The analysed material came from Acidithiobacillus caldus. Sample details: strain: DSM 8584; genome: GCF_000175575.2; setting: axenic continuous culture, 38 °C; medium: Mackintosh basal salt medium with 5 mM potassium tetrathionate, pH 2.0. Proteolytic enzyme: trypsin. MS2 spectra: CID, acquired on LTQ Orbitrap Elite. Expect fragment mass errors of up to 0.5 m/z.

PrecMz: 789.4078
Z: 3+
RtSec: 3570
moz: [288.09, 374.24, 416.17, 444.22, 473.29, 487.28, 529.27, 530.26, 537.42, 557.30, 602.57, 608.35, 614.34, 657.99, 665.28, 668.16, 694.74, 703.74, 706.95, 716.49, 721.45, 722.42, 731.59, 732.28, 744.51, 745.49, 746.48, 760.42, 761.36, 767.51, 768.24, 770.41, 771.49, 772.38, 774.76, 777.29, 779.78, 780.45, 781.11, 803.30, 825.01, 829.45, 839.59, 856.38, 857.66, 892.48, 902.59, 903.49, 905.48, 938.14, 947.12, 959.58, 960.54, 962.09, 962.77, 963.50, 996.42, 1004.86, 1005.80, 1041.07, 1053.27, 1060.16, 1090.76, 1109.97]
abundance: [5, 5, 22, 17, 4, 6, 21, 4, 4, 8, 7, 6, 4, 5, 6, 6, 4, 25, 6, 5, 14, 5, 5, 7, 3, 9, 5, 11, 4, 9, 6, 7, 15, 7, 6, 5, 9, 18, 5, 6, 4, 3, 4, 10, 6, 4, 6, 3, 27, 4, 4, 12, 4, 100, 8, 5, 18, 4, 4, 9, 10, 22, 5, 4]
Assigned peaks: b18²⁺ = 962.09; b17²⁺ = 905.48; b20²⁺ = 1060.16; y18²⁺ = 996.42; y4 = 444.22; b8 = 760.42; b16²⁺ = 856.38; y13-H2O²⁺ or b21³⁺ = 745.49; y5 = 557.30; b8 M+1 = 761.36
Call: AMDGADAKVDELRPQLVLPVND (probable)
Elemental formula: C101H168N28O35S; Monoisotopic mass: 2365.1948 Da; Precursor error: +2.9 ppm; Matched intensity: 37%; Backbone bonds with an ion: 6 of 21; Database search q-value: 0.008; Source protein: Heavy metal-binding domain-containing protein (BAE27_15630, A0A1E7YIQ0); Protein positions: 251-272; Protein's organism: Acidithiobacillus caldus; Precursor neutral mass: 2365.202 Da; Residues whose order the peaks leave open: A1-G4, A5-K8, V9-L16, P19-V20, N21-D22